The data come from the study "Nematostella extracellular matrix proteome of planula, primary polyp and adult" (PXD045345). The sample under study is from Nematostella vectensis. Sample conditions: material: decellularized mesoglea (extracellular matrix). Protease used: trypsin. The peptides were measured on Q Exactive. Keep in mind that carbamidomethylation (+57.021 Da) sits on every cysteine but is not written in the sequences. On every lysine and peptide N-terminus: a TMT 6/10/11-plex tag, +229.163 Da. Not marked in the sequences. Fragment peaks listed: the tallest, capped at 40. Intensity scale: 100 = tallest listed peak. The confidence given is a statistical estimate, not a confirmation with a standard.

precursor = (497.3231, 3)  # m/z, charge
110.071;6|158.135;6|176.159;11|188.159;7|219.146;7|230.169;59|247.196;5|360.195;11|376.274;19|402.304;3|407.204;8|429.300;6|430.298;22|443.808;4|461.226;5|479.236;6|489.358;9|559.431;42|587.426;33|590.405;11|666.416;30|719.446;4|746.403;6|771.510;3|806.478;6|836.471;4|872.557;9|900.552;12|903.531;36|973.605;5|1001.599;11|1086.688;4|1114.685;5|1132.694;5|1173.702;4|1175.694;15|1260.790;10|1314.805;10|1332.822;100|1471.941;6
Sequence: KPSETLK
Confidence: 0.99
Mods: only the fixed ones
Formula: C59[13C]12H123N12[15N]3O18
Precursor error: -0.6 ppm
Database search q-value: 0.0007
Protein match: PX domain-containing protein (NEMVEDRAFT_v1g220885, A7T1E5)
Species: Nematostella vectensis
Precursor neutral mass: 1488.947 Da
Order not fixed by the main ion series: none
Fragment matches: whole tag at 230.169, y1 at 376.274, y2 at 489.358, a1 at 559.431, b1 at 587.426, y3 at 590.405, y4 at 719.446, b3 at 771.510, y5 at 806.478, a4 at 872.557, b4 at 900.552, y6 at 903.531, a5 at 973.605, b5 at 1001.599, a6 at 1086.688, b6 at 1114.685